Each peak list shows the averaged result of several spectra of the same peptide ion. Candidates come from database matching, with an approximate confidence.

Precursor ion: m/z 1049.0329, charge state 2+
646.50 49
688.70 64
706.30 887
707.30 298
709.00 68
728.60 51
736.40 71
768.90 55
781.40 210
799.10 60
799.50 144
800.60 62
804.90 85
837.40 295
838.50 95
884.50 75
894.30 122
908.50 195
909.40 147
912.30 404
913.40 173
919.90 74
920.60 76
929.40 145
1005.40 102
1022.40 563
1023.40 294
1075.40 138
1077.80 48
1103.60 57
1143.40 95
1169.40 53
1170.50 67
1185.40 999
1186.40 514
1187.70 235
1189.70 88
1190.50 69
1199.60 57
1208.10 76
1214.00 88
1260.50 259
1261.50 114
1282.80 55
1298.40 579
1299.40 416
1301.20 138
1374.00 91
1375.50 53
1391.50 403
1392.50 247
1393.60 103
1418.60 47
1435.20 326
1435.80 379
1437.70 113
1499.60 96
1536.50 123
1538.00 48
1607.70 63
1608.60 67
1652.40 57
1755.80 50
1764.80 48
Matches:
- AGITFATHLYNAMPYITGR, probability 0.99
Monoisotopic mass: 2096.0513 Da | Protein match: N-acetylglucosamine-6-phosphate deacetylase (nagA, P0AF18)
Matched peaks:
706.30: y6
707.30: y6+i
768.90: y13²⁺
781.40: b8-H2O
799.50: b8
800.60: b8+i
837.40: y7
838.50: y7+i
884.50: a9
894.30: b9-H2O
908.50: y8
912.30: b9
913.40: b9+i
1005.40: y9-NH3
1022.40: y9
1023.40: y9+i
1075.40: b10
1185.40: y10
1186.40: y10+i
1189.70: b11
1190.50: b11+i
1260.50: b12
1261.50: b12+i
1298.40: y11
1299.40: y11+i
1391.50: b13
1392.50: b13+i
1418.60: y12-NH3
1435.80: y12
1536.50: y13
1607.70: y14
1608.60: y14+i
1764.80: b16

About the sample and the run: The sample was prepared from Escherichia coli. Fragmented using CID. MS2 resolution: low (0.5 m/z tolerance).